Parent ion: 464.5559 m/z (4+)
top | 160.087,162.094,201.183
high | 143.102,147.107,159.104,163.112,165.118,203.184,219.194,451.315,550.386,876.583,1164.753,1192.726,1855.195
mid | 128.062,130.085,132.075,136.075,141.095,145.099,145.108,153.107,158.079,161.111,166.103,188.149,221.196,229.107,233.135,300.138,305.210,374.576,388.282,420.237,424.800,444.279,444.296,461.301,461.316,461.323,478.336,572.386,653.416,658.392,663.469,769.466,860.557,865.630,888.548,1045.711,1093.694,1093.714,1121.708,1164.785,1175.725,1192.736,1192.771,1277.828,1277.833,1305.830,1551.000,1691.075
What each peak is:
ion	m/z
y1	451.315
y2	550.386
y3	663.469
b5	1192.736
b6	1305.830
b6++	653.416
y5-H2O	1192.771
b5-NH3	1175.725
a5	1164.753
a6	1277.833
parent	1855.195
whole tag	305.210
Hits:
- (itraq8)-QVLK(itraq8)DLVK(itraq8) (90%)
Monoisotopic mass: 1854.2070 Da
Precursor error: -6.8 ppm
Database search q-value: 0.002
Protein match: Eukaryotic translation initiation factor 3 subunit E (Eif3e, P60229)
Organism: Mus musculus

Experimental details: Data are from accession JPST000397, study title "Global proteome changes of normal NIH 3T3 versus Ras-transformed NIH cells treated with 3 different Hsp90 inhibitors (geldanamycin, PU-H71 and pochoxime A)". Species: Mus musculus. Conditions of this sample: material: cultured fibroblast cells; time: 24 h treatment; medium: DMEM with 10% fetal bovine serum; mixed in run: normal NIH-3T3 and Ras-transformed NIH-3T3 cells treated with vehicle (DMSO), geldanamycin, PU-H71 or pochoxime A. Protease for the digest: trypsin. The data come from TripleTOF 5600.